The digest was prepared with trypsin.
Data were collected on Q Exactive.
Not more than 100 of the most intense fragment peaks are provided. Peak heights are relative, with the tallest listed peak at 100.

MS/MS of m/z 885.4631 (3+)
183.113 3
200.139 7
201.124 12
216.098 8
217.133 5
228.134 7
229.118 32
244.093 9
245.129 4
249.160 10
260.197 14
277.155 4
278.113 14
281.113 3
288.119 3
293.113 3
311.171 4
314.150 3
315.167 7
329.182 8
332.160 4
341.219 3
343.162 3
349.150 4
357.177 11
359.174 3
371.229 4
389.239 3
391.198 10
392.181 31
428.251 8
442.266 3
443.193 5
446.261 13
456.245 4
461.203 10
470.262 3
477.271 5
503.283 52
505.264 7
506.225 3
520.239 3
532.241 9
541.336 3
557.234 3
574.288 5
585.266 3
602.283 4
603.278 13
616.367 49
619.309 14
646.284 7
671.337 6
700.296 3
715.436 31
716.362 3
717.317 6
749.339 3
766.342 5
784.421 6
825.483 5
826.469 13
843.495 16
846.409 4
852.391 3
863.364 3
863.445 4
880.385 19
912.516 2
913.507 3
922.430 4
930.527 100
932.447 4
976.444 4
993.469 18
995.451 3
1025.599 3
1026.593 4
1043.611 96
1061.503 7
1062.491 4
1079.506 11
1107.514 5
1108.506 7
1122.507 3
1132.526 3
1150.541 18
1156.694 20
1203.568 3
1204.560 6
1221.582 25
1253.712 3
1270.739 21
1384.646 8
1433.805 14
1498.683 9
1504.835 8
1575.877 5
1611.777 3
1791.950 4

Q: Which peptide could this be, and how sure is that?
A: VEYINPFSEAAYNILSQVLGGEIK, 0.99

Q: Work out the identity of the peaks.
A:
260.197 → y2
389.239 → y3
446.261 → y4
503.283 → y5
616.367 → y6
715.436 → y7
843.495 → y8
930.527 → y9
1043.611 → y10
1156.694 → y11
1270.739 → y12
1433.805 → y13
1504.835 → y14
1575.877 → y15
1791.950 → y17
229.118 → b2
392.181 → b3
505.264 → b4
619.309 → b5
716.362 → b6
1079.506 → b9
1150.541 → b10
1221.582 → b11
1384.646 → b12
1498.683 → b13
1611.777 → b14
371.229 → y3-H2O
428.251 → y4-H2O
825.483 → y8-H2O
826.469 → y8-NH3
912.516 → y9-H2O
913.507 → y9-NH3
1025.599 → y10-H2O
1026.593 → y10-NH3
1253.712 → y12-NH3
602.283 → b5-NH3
846.409 → b7-NH3
932.447 → b8-H2O
1061.503 → b9-H2O
1132.526 → b10-H2O
1203.568 → b11-H2O
1204.560 → b11-NH3
201.124 → a2
477.271 → a4
200.139 → internal-IN-CO
216.098 → internal-SQ
217.133 → internal-PF-CO
228.134 → internal-IN
244.093 → internal-GGE
245.129 → internal-PF
249.160 → internal-YI-CO
277.155 → internal-YI
278.113 → internal-YN
288.119 → internal-SEA
293.113 → internal-EY
311.171 → internal-LSQ-H2O
314.150 → internal-PFS-H2O
315.167 → internal-SQV
329.182 → internal-LSQ
332.160 → internal-PFS
341.219 → internal-NIL
349.150 → internal-AYN
357.177 → internal-LGGE
359.174 → internal-NPF
391.198 → internal-YIN
442.266 → internal-ILSQ
461.203 → internal-PFSE
520.239 → internal-EYIN
532.241 → internal-PFSEA
603.278 → internal-PFSEAA

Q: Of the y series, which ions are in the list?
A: y2, y3, y4, y5, y6, y7, y8, y9, y10, y11, y12, y13, y14, y15 and y17.

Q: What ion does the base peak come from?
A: The peak at m/z 930.527 is y9: the last 9 residues (SQVLGGEIK), charge 1+.